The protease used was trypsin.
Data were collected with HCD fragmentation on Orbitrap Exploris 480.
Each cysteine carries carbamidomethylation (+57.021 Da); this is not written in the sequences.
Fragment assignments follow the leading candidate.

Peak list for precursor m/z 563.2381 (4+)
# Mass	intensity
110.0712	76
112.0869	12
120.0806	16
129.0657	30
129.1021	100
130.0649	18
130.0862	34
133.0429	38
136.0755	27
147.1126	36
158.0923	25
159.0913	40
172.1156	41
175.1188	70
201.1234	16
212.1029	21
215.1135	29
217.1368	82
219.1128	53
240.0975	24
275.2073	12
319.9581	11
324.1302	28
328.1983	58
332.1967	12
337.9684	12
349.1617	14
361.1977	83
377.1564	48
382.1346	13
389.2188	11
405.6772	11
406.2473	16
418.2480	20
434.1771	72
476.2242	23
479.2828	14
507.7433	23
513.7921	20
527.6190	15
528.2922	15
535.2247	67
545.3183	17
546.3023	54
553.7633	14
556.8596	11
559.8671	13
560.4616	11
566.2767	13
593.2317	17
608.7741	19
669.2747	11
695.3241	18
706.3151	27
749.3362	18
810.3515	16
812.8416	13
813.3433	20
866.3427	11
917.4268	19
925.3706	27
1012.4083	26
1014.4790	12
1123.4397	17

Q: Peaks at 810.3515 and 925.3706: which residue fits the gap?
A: Subtraction gives 115.0191, which matches the residue mass of aspartate (D) (115.0269).

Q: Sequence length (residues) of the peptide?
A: 18 amino acid residues.

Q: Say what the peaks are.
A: y(1)+ +K (147.11); y(2)+ +K (275.21); y(3)+ +M (406.25); y(4)+ +C (566.28); y(5)+ +E (695.32); y(6)+ +D (810.35); y(6)++ (405.68); y(7)+ +D (925.37); y(8)+ +S (1012.41); y(10)+++ +CQ (434.18); y(13)++ +PNL (812.84); y(16)+++ +DEH (669.27); y(1)-H2O+ (129.10); y(1)-NH3+ (130.09); y(3)-NH3+ (389.22); y(9)-NH3+ (1123.44); a(2)+ (217.14); internal HPN (349.16); internal DEH (382.13); Imm-H (110.07); Imm-C(cam) (133.04); y(13)++ 13C (813.34)

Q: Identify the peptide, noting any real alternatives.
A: {"MIDEHPNLCQSDDECMKK": "very strong, 99%"}

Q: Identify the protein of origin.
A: Albumin-1 (Q39837, Glycine max), residues 63 to 80; the same sequence is also encoded elsewhere (other genes: 5).